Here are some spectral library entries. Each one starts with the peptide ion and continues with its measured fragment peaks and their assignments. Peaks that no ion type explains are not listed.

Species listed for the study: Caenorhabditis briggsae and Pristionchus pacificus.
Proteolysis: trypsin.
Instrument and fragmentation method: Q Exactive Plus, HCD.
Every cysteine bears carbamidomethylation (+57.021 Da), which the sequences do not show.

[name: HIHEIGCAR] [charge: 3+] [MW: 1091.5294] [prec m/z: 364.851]
84.045,183 imm. E-H2O
86.097,1000 imm. L/I
102.055,494 imm. E
110.072,507 imm. H
112.087,93 imm. R-NH3
133.043,75 imm. C(cam)
175.119,210 y1+
194.609,167 b3++
223.155,68 a2+
246.156,102 y2+
251.150,120 b2+
259.130,366 b4++
267.110,78 internal HE
315.671,99 b5++
344.185,78 b6++
358.846,231 parent-H2O+++
370.199,356 b3-H2O+
388.209,205 b3+
406.185,81 y3+
463.209,917 y4+
517.253,247 b4+
576.296,211 y5+
705.330,84 y6+
$$$$
Est. probability: 99%

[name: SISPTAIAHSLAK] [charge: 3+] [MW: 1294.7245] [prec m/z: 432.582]
129.103,64 y1-H2O+
130.086,46 y1-NH3+
147.113,99 y1+
157.097,116 internal SP-CO
173.129,1000 a2+
185.092,67 internal SP
201.124,280 b2+
218.150,40 y2+
288.155,37 b3+
336.866,60 y10+++
357.178,49 internal SPTA
447.265,43 y9-H2O++
456.272,53 y9++
504.797,193 y10++
539.309,46 y11-H2O++
548.312,214 y11++
555.323,44 y5+
626.363,128 y6+
739.446,84 y7+
810.484,113 y8+
911.535,88 y9+
$$$$
Est. probability: 99%